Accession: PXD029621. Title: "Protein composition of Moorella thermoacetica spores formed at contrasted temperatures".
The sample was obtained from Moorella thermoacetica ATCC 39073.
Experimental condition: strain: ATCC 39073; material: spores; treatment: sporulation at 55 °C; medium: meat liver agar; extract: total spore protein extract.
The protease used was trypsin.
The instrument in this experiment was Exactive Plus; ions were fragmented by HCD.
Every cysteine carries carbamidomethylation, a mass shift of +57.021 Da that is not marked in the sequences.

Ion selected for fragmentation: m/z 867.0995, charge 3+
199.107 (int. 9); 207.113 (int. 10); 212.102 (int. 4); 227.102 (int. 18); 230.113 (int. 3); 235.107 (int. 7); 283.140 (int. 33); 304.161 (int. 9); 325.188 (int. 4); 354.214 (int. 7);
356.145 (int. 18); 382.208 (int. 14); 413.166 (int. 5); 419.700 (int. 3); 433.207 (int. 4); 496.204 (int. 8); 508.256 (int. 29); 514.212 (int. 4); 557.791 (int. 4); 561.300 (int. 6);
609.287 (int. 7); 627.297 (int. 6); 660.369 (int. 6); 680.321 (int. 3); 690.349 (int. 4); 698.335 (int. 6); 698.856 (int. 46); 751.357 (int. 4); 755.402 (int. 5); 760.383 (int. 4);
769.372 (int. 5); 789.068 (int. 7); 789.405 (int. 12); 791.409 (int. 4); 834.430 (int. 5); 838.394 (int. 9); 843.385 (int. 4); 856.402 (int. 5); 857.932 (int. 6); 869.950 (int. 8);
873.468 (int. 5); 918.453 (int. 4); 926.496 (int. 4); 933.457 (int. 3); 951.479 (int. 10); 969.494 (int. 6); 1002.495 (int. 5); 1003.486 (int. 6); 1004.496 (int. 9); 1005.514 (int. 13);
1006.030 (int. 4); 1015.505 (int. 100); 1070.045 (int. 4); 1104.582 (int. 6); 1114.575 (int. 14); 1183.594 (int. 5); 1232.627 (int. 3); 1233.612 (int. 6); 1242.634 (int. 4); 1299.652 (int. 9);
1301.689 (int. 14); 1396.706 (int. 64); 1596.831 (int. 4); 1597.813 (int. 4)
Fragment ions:
1015.51 y_8
1396.71 y_12
698.86 y_12²⁺
283.14 internal PGQ
508.26 y_8²⁺
227.10 internal PE
356.15 internal PEE
1114.58 y_9
382.21 internal PGQV
789.41 y_6
207.11 a_2
304.16 y_2
1299.65 y_11
199.11 internal PE-CO
869.95 y_16²⁺
235.11 b_2
789.07 y_22³⁺
627.30 internal PEEGTI
1003.49 b_10
561.30 y_4
660.37 y_5
834.43 y_15²⁺
755.40 y_13²⁺
413.17 internal PEEG
1070.05 y_20²⁺
557.79 y_9²⁺
1596.83 y_14
514.21 internal PEEGT
433.21 y_3
843.39 b_8-H2O
918.45 y_7
212.10 internal AAS-H2O
690.35 y_12-NH3²⁺
325.19 internal QVP
1242.63 y_10
926.50 y_17²⁺
230.11 internal AAS
Best candidate: FSPEEGTIAASLPGQVPEEVKEER
Chance of being right: 99%
Modified residues: none; Formula: C113H179N29O41; Monoisotopic mass: 2598.2813 Da; Explained intensity: 75%; Bond coverage: 18 of 23; Precursor neutral mass: 2598.277 Da; Residues whose order the peaks leave open: F1-S2, P3-E4, E5-T7, E23-R24